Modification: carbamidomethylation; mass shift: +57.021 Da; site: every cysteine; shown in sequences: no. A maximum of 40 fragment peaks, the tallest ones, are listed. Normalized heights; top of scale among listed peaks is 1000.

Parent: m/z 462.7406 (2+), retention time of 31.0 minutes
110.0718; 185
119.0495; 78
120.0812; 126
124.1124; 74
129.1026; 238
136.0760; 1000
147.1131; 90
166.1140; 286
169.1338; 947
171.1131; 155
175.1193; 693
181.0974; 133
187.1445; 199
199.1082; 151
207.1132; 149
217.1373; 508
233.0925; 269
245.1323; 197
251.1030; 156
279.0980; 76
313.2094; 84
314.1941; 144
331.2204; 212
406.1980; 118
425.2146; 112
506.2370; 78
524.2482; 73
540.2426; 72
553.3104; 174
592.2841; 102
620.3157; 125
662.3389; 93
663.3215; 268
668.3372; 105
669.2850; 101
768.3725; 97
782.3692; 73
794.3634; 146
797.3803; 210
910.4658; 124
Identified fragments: 175.1193 = y_1 +R; 331.2204 = y_2 +R; 245.1323 = b_2 +ML; 313.2094 = y_2-H2O; 314.1941 = y_2-NH3; 592.2841 = y_4-NH3; 662.3389 = y_5-H2O; 663.3215 = y_5-NH3; 217.1373 = a_2; 506.2370 = internal AYDR; 136.0760 = Imm-Y
Assignment: MLAYDRR
Assignment confidence: moderate
Other contenders: LMAYDRR (very low)
Neutral mass: 923.467 Da

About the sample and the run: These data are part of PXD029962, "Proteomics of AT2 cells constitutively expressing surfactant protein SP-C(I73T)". Source organism: Mus musculus. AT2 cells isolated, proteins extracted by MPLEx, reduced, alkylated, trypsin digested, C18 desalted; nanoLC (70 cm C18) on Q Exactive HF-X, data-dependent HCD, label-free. The peptides result from digestion with trypsin. Fragmentation by HCD.